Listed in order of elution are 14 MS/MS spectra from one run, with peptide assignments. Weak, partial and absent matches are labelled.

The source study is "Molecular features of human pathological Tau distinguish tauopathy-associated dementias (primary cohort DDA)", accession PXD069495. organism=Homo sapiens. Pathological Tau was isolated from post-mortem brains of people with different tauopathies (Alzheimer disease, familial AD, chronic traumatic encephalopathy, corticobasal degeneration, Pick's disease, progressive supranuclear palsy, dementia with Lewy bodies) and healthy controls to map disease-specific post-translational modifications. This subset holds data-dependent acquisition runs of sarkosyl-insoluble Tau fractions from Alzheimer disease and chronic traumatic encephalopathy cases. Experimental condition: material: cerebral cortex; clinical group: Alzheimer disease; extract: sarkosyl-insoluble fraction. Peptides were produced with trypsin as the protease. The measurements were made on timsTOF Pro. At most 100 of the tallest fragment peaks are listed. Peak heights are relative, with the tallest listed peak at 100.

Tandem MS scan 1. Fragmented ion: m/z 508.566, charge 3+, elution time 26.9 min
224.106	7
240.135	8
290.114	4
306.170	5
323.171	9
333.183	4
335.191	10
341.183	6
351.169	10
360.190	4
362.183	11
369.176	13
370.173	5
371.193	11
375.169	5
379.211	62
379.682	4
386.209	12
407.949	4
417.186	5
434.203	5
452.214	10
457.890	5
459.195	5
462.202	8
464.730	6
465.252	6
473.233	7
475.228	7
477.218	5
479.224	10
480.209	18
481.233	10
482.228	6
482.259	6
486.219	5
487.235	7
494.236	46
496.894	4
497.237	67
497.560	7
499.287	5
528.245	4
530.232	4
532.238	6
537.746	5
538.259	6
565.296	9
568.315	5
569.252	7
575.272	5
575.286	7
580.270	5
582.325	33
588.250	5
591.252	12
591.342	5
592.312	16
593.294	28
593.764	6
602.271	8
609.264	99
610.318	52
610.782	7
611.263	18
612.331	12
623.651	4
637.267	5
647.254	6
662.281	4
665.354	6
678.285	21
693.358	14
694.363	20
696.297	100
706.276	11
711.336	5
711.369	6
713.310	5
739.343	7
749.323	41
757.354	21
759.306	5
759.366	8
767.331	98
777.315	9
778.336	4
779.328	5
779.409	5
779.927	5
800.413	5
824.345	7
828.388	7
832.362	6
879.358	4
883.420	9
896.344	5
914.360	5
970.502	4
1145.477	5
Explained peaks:
b2+: 240.135
a3+: 341.183
b3-H2O+: 351.169
y3-NH3+: 362.183
b3+: 369.176
b6-H2O++: 370.173
EQL internal: 371.193
y7-H2O++: 375.169
y3+: 379.211
b4-H2O+: 479.224
b4-NH3+: 480.209
p-CH4SO+++: 487.235
y4+: 494.236
b4+: 497.237
KEQL internal: 499.287
y10-H2O++: 569.252
a5+: 582.325
y5-H2O+: 591.252
b5-H2O+: 592.312
b5-NH3+: 593.294
y5+: 609.264
b5+: 610.318
y6-H2O+: 678.285
b6-CH4SO+: 693.358
y6+: 696.297
b6-H2O+: 739.343
y7-H2O+: 749.323
b6+: 757.354
y7+: 767.331
b7+: 828.388
y8-H2O+: 896.344
y8+: 914.360
b10+: 1145.477
Possible peptides:
- (pyro)-EKEQLM(ox)ASDDFGR, likely, 70%

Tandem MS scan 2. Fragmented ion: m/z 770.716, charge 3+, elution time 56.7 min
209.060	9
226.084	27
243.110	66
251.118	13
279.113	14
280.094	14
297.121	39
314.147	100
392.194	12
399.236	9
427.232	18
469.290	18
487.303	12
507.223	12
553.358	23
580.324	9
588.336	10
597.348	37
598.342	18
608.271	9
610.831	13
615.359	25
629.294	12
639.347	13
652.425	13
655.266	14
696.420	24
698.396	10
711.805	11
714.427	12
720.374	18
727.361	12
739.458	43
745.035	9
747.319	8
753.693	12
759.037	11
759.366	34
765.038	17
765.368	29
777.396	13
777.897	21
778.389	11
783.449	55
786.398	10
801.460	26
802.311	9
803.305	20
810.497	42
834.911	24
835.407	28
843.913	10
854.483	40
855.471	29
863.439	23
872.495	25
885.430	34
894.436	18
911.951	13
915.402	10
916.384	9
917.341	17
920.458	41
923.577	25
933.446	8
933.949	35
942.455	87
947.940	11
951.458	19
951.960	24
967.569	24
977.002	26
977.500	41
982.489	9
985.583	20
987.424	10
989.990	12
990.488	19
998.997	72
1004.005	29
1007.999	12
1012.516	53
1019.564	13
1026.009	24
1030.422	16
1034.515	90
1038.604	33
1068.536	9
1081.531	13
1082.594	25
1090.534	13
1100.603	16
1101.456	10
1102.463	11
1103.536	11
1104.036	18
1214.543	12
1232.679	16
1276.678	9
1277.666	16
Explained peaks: none made
Possible peptides: no reliable match

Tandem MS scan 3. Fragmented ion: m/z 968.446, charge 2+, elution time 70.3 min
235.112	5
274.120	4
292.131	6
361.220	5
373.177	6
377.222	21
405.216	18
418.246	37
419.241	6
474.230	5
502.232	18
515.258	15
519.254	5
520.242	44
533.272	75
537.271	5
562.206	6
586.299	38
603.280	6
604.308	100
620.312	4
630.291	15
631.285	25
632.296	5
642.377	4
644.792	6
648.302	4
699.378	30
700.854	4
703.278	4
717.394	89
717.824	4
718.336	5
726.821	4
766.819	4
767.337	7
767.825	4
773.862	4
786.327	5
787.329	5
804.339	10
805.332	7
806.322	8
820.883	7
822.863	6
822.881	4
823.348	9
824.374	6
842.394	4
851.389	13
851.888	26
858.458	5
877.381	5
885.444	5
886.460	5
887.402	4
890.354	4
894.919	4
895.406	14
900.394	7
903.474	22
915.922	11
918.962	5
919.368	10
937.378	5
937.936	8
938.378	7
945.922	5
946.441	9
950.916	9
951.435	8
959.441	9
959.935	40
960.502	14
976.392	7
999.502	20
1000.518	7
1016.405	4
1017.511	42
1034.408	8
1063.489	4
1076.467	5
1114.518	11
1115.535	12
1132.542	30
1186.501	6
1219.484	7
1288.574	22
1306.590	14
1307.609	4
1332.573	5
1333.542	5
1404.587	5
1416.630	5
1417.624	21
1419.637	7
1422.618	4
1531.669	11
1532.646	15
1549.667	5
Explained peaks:
b2+: 235.112
b3-H2O+: 274.120
b3+: 292.131
y3+: 361.220
a4+: 377.222
b4+: 405.216
y4+: 418.246
b5+: 502.232
y5-H2O+: 515.258
y5+: 533.272
y6-H2O+: 586.299
y6+: 604.308
b6+: 630.291
y12-H2O++: 644.792
y7-H2O+: 699.378
y7+: 717.394
y13++: 717.824
b7-H2O+: 786.327
b7+: 804.339
y15++: 822.881
y16-H2O++: 842.394
y16++: 851.389
y16++ isotope: 851.888
y17++: 894.919
y8+: 903.474
b8+: 919.368
p-H2O++: 959.441
p-NH3++: 959.935
y9+: 960.502
b9+: 976.392
y10-H2O+: 999.502
y10+: 1017.511
y11+: 1132.542
b11+: 1219.484
y12-H2O+: 1288.574
y12+: 1306.590
b12+: 1332.573
y13-H2O+: 1416.630
y13-NH3+: 1417.624
y14+: 1531.669
Possible peptides:
- FSGLD(-h2o)QC(pam)DGGWLADGSVR, very likely, 85%
Protein match: Hyaluronan and proteoglycan link protein 2 (HAPLN2, Q9GZV7)

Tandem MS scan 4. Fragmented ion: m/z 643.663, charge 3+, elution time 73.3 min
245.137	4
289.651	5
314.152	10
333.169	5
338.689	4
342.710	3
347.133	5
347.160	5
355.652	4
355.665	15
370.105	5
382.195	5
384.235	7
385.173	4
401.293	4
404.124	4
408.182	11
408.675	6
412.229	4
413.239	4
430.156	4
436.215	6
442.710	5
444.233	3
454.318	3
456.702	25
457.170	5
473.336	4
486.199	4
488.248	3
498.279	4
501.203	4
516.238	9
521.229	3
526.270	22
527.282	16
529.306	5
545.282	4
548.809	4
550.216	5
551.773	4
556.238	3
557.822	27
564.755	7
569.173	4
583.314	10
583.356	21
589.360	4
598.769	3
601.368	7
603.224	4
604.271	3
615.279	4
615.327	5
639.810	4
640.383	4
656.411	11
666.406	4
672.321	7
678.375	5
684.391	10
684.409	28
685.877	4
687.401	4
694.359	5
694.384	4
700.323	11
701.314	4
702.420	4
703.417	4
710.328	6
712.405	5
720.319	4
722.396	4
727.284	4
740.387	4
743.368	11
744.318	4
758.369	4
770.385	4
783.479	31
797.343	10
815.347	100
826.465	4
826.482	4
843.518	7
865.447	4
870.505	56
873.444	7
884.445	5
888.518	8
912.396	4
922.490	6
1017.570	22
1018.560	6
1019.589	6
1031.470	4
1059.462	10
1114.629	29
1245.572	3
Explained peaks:
y6++: 342.710
a4+: 384.235
y3+: 401.293
NC(pam)D internal: 404.124
b7++: 408.182
b4+: 412.229
y4-H2O+: 454.318
b8++: 456.702
a5+: 498.279
b9-H2O++: 521.229
b5+: 526.270
y10-H2O++: 548.809
y10++: 557.822
b10-H2O++: 564.755
y5-H2O+: 583.356
y5+: 601.368
y11++: 615.327
y6-H2O+: 666.406
y6+: 684.409
b6+: 700.323
b13-H2O++: 720.319
y7+: 783.479
b7-H2O+: 797.343
b7+: 815.347
y8+: 870.505
b8+: 912.396
y9+: 1017.570
a9+: 1031.470
b9+: 1059.462
y10+: 1114.629
b11+: 1245.572
Possible peptides:
- RPSANC(pam)DPFSVT(-h2o)EALIR, likely, 75%
- RPSANC(pam)DPFSVTE(-h2o)ALIR, long shot, 10%
Protein match: Glutamine synthetase (GLUL, P15104)

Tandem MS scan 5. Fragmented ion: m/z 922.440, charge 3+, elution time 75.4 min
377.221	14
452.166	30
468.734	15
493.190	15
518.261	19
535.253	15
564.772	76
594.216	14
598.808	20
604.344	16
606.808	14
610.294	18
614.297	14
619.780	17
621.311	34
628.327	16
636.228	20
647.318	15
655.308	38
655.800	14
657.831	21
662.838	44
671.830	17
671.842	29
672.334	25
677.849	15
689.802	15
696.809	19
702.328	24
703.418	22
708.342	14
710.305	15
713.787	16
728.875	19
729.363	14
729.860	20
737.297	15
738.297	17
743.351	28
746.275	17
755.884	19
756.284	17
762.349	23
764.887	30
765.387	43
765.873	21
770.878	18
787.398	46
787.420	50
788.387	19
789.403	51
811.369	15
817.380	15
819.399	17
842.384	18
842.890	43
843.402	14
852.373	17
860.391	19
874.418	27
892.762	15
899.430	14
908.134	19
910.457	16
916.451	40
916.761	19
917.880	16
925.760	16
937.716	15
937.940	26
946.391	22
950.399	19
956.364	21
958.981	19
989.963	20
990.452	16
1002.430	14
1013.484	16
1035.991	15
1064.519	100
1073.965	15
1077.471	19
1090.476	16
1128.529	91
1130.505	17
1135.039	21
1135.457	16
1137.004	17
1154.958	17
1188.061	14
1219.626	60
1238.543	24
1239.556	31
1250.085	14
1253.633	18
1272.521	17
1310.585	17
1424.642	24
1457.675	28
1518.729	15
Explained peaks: none made
Possible peptides: none found

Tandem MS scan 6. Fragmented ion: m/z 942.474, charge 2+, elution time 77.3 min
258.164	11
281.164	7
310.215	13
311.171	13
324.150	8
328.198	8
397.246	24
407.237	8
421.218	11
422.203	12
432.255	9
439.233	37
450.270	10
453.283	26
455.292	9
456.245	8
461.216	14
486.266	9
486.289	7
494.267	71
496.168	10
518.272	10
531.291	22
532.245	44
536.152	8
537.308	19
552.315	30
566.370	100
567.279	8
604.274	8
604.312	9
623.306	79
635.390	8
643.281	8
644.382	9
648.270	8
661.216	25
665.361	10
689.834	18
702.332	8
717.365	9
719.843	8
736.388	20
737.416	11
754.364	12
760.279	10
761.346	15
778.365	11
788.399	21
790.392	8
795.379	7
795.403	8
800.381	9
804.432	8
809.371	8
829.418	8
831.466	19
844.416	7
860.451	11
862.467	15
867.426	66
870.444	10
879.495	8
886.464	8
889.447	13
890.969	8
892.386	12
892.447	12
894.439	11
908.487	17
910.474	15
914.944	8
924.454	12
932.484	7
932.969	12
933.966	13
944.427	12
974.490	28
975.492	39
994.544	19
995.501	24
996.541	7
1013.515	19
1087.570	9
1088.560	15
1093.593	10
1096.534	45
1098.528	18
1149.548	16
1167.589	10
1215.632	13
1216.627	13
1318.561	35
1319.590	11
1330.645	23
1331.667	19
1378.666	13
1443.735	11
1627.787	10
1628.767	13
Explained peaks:
PVI internal: 310.215
y3+: 407.237
b5+: 453.283
y4+: 494.267
PVIC(triox)A internal: 532.245
b6+: 566.370
y5+: 623.306
b7+: 717.365
y6+: 736.388
b8+: 788.399
y7+: 867.426
b9+: 889.447
p-CH4SO++: 910.474
p-NH3++: 933.966
y8+: 995.501
y9+: 1096.534
y10-H2O+: 1149.548
y10+: 1167.589
y11+: 1318.561
y14+: 1627.787
Possible peptides:
- AGKPVIC(triox)ATQMLESM(ox)IK, very likely, 90%
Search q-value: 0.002
Protein match: Pyruvate kinase PKM (PKM, P14618)

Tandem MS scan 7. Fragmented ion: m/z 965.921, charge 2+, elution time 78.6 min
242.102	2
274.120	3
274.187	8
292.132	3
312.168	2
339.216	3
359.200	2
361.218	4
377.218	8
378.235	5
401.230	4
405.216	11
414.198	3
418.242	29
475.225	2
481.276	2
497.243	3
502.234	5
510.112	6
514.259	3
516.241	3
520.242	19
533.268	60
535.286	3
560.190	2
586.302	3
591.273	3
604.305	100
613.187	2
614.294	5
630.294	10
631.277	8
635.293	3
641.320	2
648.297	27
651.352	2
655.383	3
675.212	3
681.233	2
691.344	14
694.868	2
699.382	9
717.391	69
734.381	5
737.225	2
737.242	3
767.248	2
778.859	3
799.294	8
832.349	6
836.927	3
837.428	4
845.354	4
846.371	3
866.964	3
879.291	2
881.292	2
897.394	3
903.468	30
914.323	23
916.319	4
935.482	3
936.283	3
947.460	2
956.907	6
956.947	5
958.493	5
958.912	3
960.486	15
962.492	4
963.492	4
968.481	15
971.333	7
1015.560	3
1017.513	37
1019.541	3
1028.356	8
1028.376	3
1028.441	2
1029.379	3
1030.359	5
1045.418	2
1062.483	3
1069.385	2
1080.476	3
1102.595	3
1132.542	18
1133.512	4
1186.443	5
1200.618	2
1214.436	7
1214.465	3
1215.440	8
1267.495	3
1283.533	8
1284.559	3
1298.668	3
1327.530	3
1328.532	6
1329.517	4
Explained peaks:
b3-H2O+: 274.120
y2+: 274.187
b3+: 292.132
y3+: 361.218
a4+: 377.218
b4+: 405.216
GLDQ internal: 414.198
y4+: 418.242
b5-H2O+: 502.234
DQC(triox)D internal: 510.112
y5-NH3+: 516.241
b5+: 520.242
y5+: 533.268
y6-H2O+: 586.302
y6+: 604.305
b6-H2O+: 630.294
b6-NH3+: 631.277
b6+: 648.297
y7-H2O+: 699.382
y7+: 717.391
b7+: 799.294
y8+: 903.468
b8+: 914.323
p-H2O++: 956.907
y9+: 960.486
b9+: 971.333
y10+: 1017.513
b10+: 1028.356
y11+: 1132.542
a11+: 1186.443
b11+: 1214.436
b11+ isotope: 1215.440
y12+: 1283.533
b12+: 1327.530
Possible peptides:
- FSGLDQC(triox)DGGWLADGSVR, very likely, 90%
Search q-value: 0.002
Protein match: Hyaluronan and proteoglycan link protein 2 (HAPLN2, Q9GZV7)

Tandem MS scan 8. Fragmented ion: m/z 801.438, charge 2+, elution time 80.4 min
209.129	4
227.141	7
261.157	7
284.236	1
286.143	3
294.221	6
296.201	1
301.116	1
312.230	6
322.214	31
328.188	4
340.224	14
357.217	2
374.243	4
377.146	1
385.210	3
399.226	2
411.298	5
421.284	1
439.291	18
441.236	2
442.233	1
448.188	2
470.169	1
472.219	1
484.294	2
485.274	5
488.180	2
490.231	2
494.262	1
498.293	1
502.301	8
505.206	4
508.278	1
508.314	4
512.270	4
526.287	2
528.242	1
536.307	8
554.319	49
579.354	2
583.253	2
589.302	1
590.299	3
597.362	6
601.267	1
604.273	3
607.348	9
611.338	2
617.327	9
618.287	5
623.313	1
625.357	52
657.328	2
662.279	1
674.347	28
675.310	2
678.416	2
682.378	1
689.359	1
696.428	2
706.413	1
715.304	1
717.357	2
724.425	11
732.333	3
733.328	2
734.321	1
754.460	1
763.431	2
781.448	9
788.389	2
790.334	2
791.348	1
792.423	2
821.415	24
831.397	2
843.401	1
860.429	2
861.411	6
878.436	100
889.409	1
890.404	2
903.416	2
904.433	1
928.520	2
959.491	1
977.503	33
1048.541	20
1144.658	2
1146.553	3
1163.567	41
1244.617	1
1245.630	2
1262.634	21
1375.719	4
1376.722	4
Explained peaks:
y2+: 261.157
GDQ internal: 301.116
IVD internal: 328.188
y3-NH3+: 357.217
y3+: 374.243
GFGD internal: 377.146
y4-NH3+: 485.274
y4+: 502.301
a6+: 597.362
b6-H2O+: 607.348
y5+: 617.327
b6+: 625.357
y6-NH3+: 657.328
y6+: 674.347
a7+: 696.428
b7-H2O+: 706.413
b7+: 724.425
b8-H2O+: 763.431
b8+: 781.448
p-H2O++: 792.423
y7+: 821.415
y8-H2O+: 860.429
y8-NH3+: 861.411
y8+: 878.436
b9+: 928.520
y9-H2O+: 959.491
y9+: 977.503
Possible peptides:
- LT(-h2o)IVDTVGFGDQINK, long shot, 35%
- LTIVDT(-h2o)VGFGDQINK, long shot, 30%
- LTIVD(-h2o)TVGFGDQINK, long shot, 20%
Protein match: Septin-11 (SEPTIN11, Q9NVA2)

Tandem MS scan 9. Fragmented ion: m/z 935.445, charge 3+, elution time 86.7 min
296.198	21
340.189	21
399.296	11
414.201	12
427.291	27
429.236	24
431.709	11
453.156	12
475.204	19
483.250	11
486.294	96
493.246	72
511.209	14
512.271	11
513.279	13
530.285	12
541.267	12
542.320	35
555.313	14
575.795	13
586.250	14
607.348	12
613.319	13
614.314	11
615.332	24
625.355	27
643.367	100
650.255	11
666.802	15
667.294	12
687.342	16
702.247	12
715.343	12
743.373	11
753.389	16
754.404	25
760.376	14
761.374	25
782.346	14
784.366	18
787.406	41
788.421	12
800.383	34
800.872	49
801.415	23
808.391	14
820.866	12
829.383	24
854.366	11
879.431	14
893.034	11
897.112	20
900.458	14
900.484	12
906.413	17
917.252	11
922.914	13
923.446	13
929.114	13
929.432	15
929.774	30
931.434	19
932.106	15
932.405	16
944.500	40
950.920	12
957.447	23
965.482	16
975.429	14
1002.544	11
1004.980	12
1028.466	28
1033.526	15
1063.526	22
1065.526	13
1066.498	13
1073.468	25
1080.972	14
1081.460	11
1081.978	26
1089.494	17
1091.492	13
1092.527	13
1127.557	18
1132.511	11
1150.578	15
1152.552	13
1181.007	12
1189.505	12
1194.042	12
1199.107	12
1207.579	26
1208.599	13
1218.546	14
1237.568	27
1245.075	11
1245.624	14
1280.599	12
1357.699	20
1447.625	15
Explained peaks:
b3-H2O+: 296.198
EPI internal: 340.189
a4+: 399.296
GDQI internal: 414.201
b4+: 427.291
TVID internal: 429.236
y4+: 486.294
b5+: 542.320
y5+: 615.332
b6-H2O+: 625.355
b6+: 643.367
y10++: 667.294
y6+: 801.415
p-H2O+++: 929.432
p-NH3+++: 929.774
b9+: 944.500
y7-H2O+: 957.447
y18++: 1081.460
y8+: 1089.494
y20-NH3++: 1181.007
y20++: 1189.505
y9+: 1218.546
y21-NH3++: 1237.568
b13+: 1357.699
y11+: 1447.625
Possible peptides:
- LTVIDTPGFGDQINN(deam)ENC(pam)WEPIEK, toss-up, 50%
- LTVIDTPGFGDQIN(deam)NENC(pam)WEPIEK, long shot, 35%
Protein match: Neuronal-specific septin-3 (SEPTIN3, Q9UH03)

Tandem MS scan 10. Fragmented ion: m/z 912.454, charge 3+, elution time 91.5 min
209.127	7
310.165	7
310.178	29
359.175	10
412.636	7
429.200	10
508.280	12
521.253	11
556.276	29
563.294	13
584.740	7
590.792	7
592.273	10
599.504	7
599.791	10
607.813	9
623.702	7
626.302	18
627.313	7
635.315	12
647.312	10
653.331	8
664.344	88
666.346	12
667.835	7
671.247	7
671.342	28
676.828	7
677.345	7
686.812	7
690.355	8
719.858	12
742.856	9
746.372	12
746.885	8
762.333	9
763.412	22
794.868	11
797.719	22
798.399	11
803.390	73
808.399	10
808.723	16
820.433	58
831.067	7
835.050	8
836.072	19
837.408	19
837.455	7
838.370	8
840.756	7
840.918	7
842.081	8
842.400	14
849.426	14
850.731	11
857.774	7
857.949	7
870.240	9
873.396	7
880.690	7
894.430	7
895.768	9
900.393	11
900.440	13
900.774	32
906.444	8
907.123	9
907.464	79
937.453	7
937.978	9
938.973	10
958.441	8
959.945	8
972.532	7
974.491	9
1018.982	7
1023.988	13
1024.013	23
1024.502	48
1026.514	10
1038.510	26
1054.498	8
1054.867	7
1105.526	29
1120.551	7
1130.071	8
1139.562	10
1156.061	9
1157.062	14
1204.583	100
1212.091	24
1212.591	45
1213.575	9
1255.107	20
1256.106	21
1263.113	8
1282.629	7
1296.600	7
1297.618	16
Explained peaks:
b2-H2O+: 209.127
b3-H2O+: 310.178
b5-H2O+: 508.280
y4+: 563.294
y5-NH3+: 647.312
y5+: 664.344
b6-H2O+: 671.342
b13++: 719.858
b7+: 746.372
y14-NH3++: 746.885
y6+: 763.412
y22+++: 803.390
y7+: 820.433
b16-NH3++: 840.918
b16++: 849.426
p-H2O+++: 906.444
y8+: 907.464
y17++: 937.978
b18++: 958.441
b9+: 974.491
y19++: 1024.013
y9+: 1038.510
y20++: 1105.526
y10+: 1139.562
y21++: 1156.061
y22++: 1204.583
y23++: 1255.107
y12+: 1297.618
Possible peptides:
- LP(ox)TPTYGDLN(deam)HLVSATMSGVTTC(pam)LR, very likely, 95%

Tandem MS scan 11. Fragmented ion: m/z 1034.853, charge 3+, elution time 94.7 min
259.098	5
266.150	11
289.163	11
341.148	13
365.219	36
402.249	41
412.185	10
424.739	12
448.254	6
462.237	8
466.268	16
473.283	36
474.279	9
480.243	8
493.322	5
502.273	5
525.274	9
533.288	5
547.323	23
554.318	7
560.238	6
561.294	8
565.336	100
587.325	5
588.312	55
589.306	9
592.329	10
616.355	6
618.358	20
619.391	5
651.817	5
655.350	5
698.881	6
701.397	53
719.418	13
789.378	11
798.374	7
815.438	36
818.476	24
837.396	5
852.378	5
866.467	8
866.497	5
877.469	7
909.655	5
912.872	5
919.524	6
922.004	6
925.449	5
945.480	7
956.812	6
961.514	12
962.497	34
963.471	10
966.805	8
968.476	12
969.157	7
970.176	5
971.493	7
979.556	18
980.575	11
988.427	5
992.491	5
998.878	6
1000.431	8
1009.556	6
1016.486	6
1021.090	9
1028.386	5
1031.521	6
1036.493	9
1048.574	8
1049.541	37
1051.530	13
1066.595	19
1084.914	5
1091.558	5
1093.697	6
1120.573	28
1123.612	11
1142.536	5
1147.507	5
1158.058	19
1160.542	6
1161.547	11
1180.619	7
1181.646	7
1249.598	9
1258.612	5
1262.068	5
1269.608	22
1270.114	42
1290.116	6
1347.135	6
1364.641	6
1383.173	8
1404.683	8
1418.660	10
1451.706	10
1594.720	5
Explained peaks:
PPA internal: 266.150
y2+: 289.163
VPPA internal: 365.219
y3+: 402.249
b5-H2O+: 448.254
SFNL internal: 462.237
b5+: 466.268
y4+: 473.283
y9++: 525.274
b6-H2O+: 547.323
b6+: 565.336
y5+: 588.312
y6+: 701.397
b8+: 719.418
y7+: 815.438
b9+: 818.476
b10+: 919.524
y8-NH3+: 945.480
y8+: 962.497
y9-H2O+: 1031.521
b11-H2O+: 1048.574
y9+: 1049.541
b11+: 1066.595
y10+: 1120.573
y24++: 1269.608
y24++ isotope: 1270.114
y28++: 1451.706
y14+: 1594.720
Possible peptides:
- TVPPAVPGVTFLSGGQSEEEASFNLN(deam)AINR, near certain, 98%
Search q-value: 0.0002
Protein match: Fructose-bisphosphate aldolase C (ALDOC, P09972)

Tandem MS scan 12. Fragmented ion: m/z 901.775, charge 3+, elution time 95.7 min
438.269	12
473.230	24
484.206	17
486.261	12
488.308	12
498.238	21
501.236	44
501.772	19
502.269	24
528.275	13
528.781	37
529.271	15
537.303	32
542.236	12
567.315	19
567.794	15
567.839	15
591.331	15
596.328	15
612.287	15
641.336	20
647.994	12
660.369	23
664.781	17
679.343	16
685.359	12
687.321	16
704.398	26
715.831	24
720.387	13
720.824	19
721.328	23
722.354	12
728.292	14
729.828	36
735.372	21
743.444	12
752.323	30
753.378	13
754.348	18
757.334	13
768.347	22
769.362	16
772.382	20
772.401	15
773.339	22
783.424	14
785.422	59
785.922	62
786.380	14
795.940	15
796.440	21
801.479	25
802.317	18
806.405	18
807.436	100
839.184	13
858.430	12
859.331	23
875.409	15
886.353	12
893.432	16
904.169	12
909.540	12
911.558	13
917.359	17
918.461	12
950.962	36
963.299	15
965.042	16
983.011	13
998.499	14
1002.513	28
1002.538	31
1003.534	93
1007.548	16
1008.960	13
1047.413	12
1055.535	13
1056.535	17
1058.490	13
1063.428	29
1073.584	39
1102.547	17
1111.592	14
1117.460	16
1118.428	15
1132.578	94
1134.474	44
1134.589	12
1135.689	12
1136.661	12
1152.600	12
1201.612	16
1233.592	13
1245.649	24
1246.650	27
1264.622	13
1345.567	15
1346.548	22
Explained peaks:
PNIL internal: 438.269
b5-NH3+: 484.206
y4+: 488.308
b5+: 501.236
y9++: 502.269
PNILE internal: 567.315
y14++: 785.422
y14++ isotope: 785.922
y7+: 801.479
b8+: 802.317
b9+: 859.331
y9+: 1003.534
b11+: 1063.428
b12-NH3+: 1117.460
y10+: 1132.578
b12+: 1134.474
y11+: 1245.649
y11+ isotope: 1246.650
b14+: 1345.567
Possible peptides:
- DATNVGDEGGFAPNILEN(deam)SEALELVK, very likely, 85%
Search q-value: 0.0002
Protein match: Gamma-enolase (ENO2, P09104)

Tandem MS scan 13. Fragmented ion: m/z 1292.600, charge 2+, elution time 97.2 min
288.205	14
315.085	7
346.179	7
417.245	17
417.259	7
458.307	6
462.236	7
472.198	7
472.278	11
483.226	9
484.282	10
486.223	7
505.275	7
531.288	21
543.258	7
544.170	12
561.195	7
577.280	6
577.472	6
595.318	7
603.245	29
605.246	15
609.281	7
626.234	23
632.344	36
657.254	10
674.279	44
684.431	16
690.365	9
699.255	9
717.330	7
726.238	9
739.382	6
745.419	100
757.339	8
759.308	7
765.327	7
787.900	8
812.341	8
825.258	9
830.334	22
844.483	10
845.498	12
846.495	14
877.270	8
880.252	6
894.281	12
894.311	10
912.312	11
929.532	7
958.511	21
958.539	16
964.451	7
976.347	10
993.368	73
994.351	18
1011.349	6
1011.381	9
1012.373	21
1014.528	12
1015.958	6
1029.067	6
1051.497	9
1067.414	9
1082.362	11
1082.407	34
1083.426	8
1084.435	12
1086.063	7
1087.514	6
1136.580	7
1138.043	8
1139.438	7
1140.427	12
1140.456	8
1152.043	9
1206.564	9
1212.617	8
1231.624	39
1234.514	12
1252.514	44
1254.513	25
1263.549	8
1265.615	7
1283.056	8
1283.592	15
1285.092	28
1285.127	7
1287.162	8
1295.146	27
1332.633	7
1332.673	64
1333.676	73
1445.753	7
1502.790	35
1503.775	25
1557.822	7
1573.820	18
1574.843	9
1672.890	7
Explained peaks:
y2+: 288.205
y3+: 417.245
b4+: 472.198
y4+: 531.288
b5+: 603.245
y5+: 632.344
b6-NH3+: 657.254
b6+: 674.279
y6+: 745.419
y7+: 844.483
b8-H2O+: 894.311
b8+: 912.312
y8+: 958.539
b9-H2O+: 993.368
b9-NH3+: 994.351
b9+: 1011.381
b10+: 1082.407
b11+: 1139.438
y11+: 1231.624
b12-H2O+: 1234.514
b12+: 1252.514
p-H2O++: 1283.592
y12+: 1332.673
y12+ isotope: 1333.676
y13+: 1445.753
y14+: 1502.790
y15+: 1573.820
y16+: 1672.890
Possible peptides:
- LNEDMAC(triox)SVAGITSDANVLTNELR, very likely, 90%
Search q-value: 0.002
Protein match: Proteasome subunit alpha type-4 (PSMA4, P25789)

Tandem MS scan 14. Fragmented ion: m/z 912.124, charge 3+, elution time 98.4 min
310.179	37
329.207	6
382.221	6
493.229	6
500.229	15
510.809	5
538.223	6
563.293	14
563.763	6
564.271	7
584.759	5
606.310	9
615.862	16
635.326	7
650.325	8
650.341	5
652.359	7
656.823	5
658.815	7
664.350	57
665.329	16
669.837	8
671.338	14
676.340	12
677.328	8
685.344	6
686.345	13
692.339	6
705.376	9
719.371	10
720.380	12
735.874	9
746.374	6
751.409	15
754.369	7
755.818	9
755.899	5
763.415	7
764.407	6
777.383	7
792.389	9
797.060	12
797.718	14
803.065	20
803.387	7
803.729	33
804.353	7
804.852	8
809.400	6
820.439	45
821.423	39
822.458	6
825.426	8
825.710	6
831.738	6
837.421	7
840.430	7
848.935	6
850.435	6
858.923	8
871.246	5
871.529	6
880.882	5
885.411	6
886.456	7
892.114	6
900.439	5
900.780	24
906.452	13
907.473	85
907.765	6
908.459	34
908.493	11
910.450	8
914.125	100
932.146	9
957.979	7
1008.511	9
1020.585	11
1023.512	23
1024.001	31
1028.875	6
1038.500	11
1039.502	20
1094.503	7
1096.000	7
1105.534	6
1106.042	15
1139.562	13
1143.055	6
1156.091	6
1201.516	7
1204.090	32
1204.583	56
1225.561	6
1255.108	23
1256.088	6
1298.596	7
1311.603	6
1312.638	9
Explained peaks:
b3-H2O+: 310.179
y4+: 563.293
y5+: 664.350
b12++: 669.837
b6-H2O+: 671.338
b13++: 719.371
b7+: 746.374
b14-NH3++: 754.369
y6+: 763.415
y22+++: 803.065
y7+: 820.439
b16-NH3++: 840.430
b16++: 848.935
p-NH3+++: 906.452
y8+: 907.473
b18++: 957.979
y19++: 1023.512
y9+: 1038.500
y10+: 1139.562
y22++: 1204.090
y22++ isotope: 1204.583
b11+: 1225.561
Possible peptides:
- LP(ox)TPTYGDLNHLVSATMSGVTTC(pam)LR, likely, 70%